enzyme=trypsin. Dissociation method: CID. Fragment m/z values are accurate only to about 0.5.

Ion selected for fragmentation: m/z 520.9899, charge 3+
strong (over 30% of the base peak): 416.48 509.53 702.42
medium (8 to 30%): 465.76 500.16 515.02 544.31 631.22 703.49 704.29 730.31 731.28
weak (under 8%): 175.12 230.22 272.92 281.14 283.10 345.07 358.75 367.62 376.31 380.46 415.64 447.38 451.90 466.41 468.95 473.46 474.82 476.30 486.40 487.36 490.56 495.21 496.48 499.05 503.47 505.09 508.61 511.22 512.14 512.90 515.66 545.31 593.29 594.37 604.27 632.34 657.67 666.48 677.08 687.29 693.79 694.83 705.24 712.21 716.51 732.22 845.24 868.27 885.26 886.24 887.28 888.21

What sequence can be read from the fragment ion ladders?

The 3+ precursor ion, m/z 520.9899, has neutral mass 1559.948 Da.

y series | from C-terminus | start H2O + H+ (19.018):
y1 376.31: +357.29 = K(+229.16)
y2 447.38: +71.07 = A
y3 544.31: +96.93 = P
y4 631.22: +86.91 = S
y5 730.31: +99.09 = V
MH+ exceeds the last y ion by 830.65, corresponding to residues not identified by this step

From these steps alone: [gap 830.65]VSPAK(+229.16).

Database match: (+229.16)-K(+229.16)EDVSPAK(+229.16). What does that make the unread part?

The gap of 830.65 is (+229.16)-K(+229.16)ED, calculated 830.490.
Calculated mass 1559.949 Da; observed 1559.948 Da.

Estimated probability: 0.99
Interpreted peaks: b(2)++ = 358.75, y(1)+ = 376.31, b(3)++ = 416.48, y(2)+ = 447.38, b(4)++ = 465.76, b(5)-H2O++ = 500.16, b(5)++ = 509.53, prec-H2O+++ = 515.02, y(3)+ = 544.31, y(3)+ 13C = 545.31, b(7)++ = 593.29, y(4)+ = 631.22, y(4)+ 13C = 632.34, y(5)+ = 730.31, y(5)+ 13C = 731.28